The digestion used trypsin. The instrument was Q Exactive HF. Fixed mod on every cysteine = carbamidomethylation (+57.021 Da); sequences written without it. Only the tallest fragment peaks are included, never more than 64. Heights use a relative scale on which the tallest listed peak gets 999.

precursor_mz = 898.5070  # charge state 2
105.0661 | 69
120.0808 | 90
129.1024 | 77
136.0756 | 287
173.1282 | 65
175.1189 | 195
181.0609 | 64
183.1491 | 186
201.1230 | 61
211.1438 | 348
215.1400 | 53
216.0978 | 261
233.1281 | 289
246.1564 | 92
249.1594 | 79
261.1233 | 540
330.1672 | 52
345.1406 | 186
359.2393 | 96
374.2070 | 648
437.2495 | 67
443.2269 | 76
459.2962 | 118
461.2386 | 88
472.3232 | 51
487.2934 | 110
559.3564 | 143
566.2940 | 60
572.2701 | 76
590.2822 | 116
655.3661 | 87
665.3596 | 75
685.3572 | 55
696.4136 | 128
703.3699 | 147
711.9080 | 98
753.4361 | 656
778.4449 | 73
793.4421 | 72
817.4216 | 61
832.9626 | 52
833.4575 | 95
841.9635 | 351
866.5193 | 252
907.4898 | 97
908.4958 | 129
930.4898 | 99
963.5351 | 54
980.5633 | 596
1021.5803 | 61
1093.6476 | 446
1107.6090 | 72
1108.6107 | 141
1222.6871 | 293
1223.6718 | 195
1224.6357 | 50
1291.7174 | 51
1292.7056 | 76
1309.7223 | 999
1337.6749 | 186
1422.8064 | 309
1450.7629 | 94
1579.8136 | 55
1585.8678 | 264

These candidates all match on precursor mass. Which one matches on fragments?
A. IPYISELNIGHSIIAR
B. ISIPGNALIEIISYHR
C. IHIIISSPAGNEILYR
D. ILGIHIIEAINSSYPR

Selected: A, IPYISELNIGHSIIAR.

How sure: 0.99
Fragment annotation: imm(Y) 136.08; internal IS-CO 173.13; y1 175.12; a2 183.15; internal IS 201.12; b2 211.14; internal PY-CO 233.13; y2 246.16; internal PY 261.12; internal ISE 330.17; y3 359.24; b3 374.21; a4 459.30; internal PYIS 461.24; y4 472.32; b4 487.29; y5 559.36; internal PYISE 590.28; y12^2 655.37; b6-H2O 685.36; y6 696.41; b6 703.37; y13^2 711.91; y7 753.44; y14^2 793.44; y15-H2O^2 832.96; y15-NH3^2 833.46; y15^2 841.96; y8 866.52; b8 930.49; y9-NH3 963.54; y9 980.56; y10 1093.65; y11 1222.69; y12-H2O 1291.72; y12-NH3 1292.71; y12 1309.72; y13 1422.81; y14 1585.87